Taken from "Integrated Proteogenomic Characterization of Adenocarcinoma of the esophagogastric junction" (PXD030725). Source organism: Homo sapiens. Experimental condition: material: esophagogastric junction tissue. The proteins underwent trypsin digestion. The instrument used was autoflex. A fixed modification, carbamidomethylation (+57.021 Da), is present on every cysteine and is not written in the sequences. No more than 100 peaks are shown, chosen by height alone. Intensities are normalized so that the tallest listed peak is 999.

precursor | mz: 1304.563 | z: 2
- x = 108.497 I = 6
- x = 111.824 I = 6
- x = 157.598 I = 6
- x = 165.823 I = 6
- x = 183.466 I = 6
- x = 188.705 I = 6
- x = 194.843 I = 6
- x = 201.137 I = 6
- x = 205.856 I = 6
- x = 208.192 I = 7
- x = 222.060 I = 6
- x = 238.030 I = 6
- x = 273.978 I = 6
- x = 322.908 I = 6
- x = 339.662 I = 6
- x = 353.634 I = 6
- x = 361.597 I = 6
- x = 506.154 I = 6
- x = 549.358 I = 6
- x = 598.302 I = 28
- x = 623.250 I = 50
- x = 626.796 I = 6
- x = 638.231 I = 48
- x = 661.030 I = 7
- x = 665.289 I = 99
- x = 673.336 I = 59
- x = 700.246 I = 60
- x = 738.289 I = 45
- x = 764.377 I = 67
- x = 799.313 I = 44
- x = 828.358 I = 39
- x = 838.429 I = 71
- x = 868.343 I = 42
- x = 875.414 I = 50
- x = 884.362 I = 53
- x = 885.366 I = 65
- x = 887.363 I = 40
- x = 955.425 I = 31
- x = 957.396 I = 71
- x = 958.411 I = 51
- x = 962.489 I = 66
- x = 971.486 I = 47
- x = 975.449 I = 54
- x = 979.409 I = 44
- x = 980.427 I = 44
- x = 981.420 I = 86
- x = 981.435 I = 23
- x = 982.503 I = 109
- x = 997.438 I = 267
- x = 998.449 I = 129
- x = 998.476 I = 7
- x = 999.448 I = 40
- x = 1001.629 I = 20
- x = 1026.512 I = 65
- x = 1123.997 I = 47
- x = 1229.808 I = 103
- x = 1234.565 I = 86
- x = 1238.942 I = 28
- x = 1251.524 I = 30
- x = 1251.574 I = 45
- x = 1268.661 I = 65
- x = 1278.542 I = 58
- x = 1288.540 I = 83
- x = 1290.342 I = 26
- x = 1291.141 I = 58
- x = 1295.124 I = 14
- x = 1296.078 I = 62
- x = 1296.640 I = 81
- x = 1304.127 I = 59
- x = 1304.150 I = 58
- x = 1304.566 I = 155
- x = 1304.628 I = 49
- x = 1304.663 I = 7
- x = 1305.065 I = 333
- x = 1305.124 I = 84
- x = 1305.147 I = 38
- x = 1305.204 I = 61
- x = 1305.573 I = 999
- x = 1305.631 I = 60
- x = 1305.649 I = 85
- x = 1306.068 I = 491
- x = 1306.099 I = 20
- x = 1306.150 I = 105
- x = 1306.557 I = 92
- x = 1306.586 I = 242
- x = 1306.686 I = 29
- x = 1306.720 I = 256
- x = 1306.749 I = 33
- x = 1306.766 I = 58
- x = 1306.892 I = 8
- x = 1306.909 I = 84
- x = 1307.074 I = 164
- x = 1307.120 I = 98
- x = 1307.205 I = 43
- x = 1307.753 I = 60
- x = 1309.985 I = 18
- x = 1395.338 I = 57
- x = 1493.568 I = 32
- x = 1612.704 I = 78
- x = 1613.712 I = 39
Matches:
#1 TVDFCNFIPDNSQLEYTQECK (prob. 90%)
Elemental formula: C112H166N28O40S2 | Share of listed intensity explained: 20% | Bonds covered: 6 of 20 | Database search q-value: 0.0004 | Protein: Regulator of MON1-CCZ1 complex (RMC1, Q96DM3) | Protein's organism: Homo sapiens | Precursor neutral mass: 2607.111 Da
Labelled peaks: 665.29 -> y5; 828.36 -> y6; 957.40 -> y7; 623.25 -> b5; 884.36 -> b7; 997.44 -> b8; 980.43 -> b8-NH3; 1296.08 -> precursor-NH3^2+; 1304.57 -> precursor^2+; 981.44 -> b8-NH3 iso1; 998.45 -> b8 iso1; 999.45 -> b8 iso2; 1305.07 -> precursor^2+ iso1